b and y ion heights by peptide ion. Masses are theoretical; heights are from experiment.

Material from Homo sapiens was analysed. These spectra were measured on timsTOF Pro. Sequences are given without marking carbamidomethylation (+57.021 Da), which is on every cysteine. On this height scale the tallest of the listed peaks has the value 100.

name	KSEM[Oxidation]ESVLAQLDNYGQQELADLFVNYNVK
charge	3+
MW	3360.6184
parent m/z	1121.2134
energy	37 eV
# peak_mz	I(rel)	annotation
345.177	26	b3
560.271	52	b10(2+)
637.330	59	y5
736.399	49	y6
807.355	30	b7
812.880	100	b14(2+)
841.391	41	b15(2+)
883.467	47	y7
920.439	37	b8
950.976	32	y16(2+)
969.449	77	b17(2+)
991.477	42	b9
996.551	58	y8
1033.970	57	b18(2+)
1090.512	40	b19(2+)
1119.535	61	b10
1126.031	39	b20(2+)
1182.615	8	y10
1183.544	61	b21(2+)
1240.087	63	b22(2+)
1313.621	58	b23(2+)
1347.646	6	b12
1363.155	44	b24(2+)

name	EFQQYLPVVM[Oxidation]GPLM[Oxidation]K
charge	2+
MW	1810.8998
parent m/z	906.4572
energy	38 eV
# peak_mz	I(rel)	annotation
405.177	18	b3
533.235	75	b4
561.307	70	y5
696.299	56	b5
708.342	8	y6
807.410	67	y7
809.383	100	b6
906.436	40	b7
906.479	86	y8
1003.531	29	y9
1005.504	61	b8
1104.572	59	b9
1116.616	43	y10
1279.679	32	y11
1407.737	7	y12

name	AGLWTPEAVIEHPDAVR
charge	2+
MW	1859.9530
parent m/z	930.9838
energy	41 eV
# peak_mz	I(rel)	annotation
694.363	100	y6
755.372	58	b7
823.406	59	y7
1038.562	97	b10
1106.595	65	y10
1167.604	44	b11

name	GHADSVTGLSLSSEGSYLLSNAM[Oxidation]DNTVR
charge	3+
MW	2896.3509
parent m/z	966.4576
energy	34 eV
# peak_mz	I(rel)	annotation
489.278	56	y4
563.280	80	b12(2+)
568.772	71	y10(2+)
604.305	70	y5
706.846	56	y12(2+)
750.362	43	y13(2+)
751.340	35	y6
778.872	8	y14(2+)
822.377	56	y7
824.876	66	b17(2+)
838.405	50	b9
881.418	61	b18(2+)
936.420	46	y8
937.960	41	b19(2+)
981.476	52	b20(2+)
1023.452	40	y9
1038.521	27	b11
1074.016	100	b22(2+)
1136.536	22	y10
1249.620	61	y11
1412.684	35	y12

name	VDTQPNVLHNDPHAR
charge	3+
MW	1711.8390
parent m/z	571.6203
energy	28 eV
# peak_mz	I(rel)	annotation
480.244	96	y8(2+)
480.268	96	y4
586.800	88	y10(2+)
635.326	59	y11(2+)
709.338	57	y6
749.879	100	y13(2+)
807.393	43	y14(2+)

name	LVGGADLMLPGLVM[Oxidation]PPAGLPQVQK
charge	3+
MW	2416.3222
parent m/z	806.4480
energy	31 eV
# peak_mz	I(rel)	annotation
517.803	75	y10(2+)
599.351	100	y5
757.391	47	b8
774.434	53	y15(2+)
870.475	50	b9
937.547	56	y9
1034.599	36	y10
1181.635	39	y11

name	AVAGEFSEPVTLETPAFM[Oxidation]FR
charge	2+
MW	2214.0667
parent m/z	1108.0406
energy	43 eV
# peak_mz	I(rel)	annotation
662.314	100	b7
784.381	46	y6
791.357	47	b8
885.429	58	y7
1014.471	67	y8
1088.526	51	b11
1327.672	76	y11

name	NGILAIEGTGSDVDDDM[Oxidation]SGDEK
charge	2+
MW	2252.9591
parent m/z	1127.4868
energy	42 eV
# peak_mz	I(rel)	annotation
469.277	72	b5
869.473	100	b9
1013.526	51	b11
1126.421	16	y10
1543.570	73	y15

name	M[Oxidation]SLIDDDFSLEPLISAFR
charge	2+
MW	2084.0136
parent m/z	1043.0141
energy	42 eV
# peak_mz	I(rel)	annotation
348.159	100	b3
393.224	32	y3
461.243	65	b4
480.257	56	y4
576.270	65	b5
593.341	49	y5
803.477	72	y7
806.324	73	b7
932.520	83	y8

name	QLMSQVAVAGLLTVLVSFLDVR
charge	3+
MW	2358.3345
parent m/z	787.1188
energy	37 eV
# peak_mz	I(rel)	annotation
274.187	38	y2
373.190	34	b3
389.214	41	y3
418.237	57	y7(2+)
460.222	39	b4
502.298	100	y4
524.313	29	y9(2+)
588.281	52	b5
649.367	62	y5
687.349	86	b6
736.399	86	y6
758.387	43	b7
835.467	59	y7
857.455	85	b8
928.492	14	b9
948.551	59	y8
950.567	30	y18(2+)
985.514	56	b10
1047.620	58	y9
1098.598	18	b11
1148.667	39	y10
1261.751	38	y11
1431.857	27	y13

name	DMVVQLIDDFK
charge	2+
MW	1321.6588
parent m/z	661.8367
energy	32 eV
# peak_mz	I(rel)	annotation
247.075	86	b2
409.208	57	y3
445.212	36	b4
524.235	64	y4
573.270	86	b5
686.354	64	b6
750.403	51	y6
799.438	73	b7
878.462	100	y7
977.530	84	y8
1076.599	33	y9

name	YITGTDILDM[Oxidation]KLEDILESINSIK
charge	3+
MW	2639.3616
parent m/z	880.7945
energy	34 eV
# peak_mz	I(rel)	annotation
536.271	75	b5
661.388	35	y6
690.858	88	b12(2+)
790.430	100	y7
882.458	74	y15(2+)
903.515	96	y8
939.000	95	y16(2+)
990.498	72	b17(2+)
1182.614	72	y21(2+)